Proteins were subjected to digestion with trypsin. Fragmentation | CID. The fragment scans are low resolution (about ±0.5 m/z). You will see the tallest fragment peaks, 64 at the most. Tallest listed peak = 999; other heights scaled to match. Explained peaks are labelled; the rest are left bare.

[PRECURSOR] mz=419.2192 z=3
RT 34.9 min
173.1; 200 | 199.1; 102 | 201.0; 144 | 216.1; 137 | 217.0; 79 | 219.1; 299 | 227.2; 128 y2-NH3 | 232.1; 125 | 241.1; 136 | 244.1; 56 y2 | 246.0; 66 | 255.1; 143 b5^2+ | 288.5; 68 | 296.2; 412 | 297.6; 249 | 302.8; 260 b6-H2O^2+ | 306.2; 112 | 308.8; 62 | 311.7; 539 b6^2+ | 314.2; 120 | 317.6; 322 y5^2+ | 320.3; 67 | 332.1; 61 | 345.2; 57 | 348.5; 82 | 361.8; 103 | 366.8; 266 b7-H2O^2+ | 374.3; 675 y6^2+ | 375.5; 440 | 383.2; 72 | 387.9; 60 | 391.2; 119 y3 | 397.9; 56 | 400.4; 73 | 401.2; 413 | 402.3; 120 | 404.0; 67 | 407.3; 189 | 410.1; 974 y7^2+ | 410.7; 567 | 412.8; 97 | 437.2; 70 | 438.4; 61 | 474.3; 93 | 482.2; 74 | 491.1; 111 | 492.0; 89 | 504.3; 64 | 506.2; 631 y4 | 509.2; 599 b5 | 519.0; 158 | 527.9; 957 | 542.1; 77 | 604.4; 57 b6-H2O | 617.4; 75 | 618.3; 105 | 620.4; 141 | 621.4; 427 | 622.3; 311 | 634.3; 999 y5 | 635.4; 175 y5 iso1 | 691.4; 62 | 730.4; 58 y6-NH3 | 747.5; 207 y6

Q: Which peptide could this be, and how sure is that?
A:
- AHQTALQDFPK	0.99

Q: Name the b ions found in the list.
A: b5 and b6.

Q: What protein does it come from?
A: Putative RNase YutE (yutE, O32126), residues 117 to 127.